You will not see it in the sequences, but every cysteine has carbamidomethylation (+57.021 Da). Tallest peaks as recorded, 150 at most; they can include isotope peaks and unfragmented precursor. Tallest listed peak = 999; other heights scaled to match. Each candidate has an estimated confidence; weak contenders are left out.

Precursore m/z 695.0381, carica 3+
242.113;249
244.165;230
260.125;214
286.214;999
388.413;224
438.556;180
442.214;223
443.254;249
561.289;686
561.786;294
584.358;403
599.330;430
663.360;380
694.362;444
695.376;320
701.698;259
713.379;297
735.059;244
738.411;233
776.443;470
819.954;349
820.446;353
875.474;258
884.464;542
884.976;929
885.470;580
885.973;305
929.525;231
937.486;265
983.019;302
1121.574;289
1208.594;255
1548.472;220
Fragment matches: 937.486 y8, 1121.574 y10 +PS, 561.289 y10^2, 1208.594 y11 +S, 663.360 b7, 776.443 b8 +L, 561.786 y10^2 13C
Possible identities: {"LNHVAAGLVSPSLKSDTSSK(+72.02)": 0.30, "LNHVAAGLVSPSLK(+72.02)SDTSSK": 0.05}
These differ only in where the modification sits.
Measured neutral mass: 2082.092 Da

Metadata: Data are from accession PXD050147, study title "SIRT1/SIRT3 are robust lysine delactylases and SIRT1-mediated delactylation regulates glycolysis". Sample origin: Homo sapiens. Cleavage enzyme: trypsin. Fragmentation: HCD; instrument: Q Exactive HF.